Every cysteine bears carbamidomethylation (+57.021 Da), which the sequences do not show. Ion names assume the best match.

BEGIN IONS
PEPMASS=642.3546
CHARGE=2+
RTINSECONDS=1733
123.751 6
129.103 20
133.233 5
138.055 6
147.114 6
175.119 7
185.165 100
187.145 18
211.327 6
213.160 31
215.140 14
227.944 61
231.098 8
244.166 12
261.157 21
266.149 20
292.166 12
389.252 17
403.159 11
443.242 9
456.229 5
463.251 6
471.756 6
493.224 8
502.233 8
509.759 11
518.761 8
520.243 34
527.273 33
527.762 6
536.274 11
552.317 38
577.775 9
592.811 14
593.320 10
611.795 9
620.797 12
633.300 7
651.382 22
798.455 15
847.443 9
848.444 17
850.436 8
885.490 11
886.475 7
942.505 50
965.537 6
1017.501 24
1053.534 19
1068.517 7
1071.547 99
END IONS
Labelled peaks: 147.114 = y1 +K | 261.157 = y3 +GG | 389.252 = y4 +K | 552.317 = y5 +Y | 651.382 = y6 +V | 798.455 = y7 +F | 885.490 = y8 +S | 443.242 = y8++ | 942.505 = y9 +G | 471.756 = y9++ | 1071.547 = y10 +E | 536.274 = y10++ | 592.811 = y11++ +I | 213.160 = b2 +VI | 129.103 = y1-H2O | 463.251 = y9-NH3++ | 1053.534 = y10-H2O | 527.273 = y10-H2O++ | 527.762 = y10-NH3++ | 185.165 = a2 | 292.166 = internal-YK
Leading candidate: VIEGSFVYKGGK - confident, 99%
Chemical formula: C60H94N14O17; Calculated mass: 1282.6921 Da; Precursor mass error: +2.0 ppm; Bonds covered: 10 of 11; Measured neutral mass: 1282.695 Da; Order not fixed by the main ion series: none

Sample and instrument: The study's record names Mus musculus and Heterocephalus glaber. The digestion used trypsin. Recorded with HCD fragmentation (instrument: Orbitrap Exploris 480).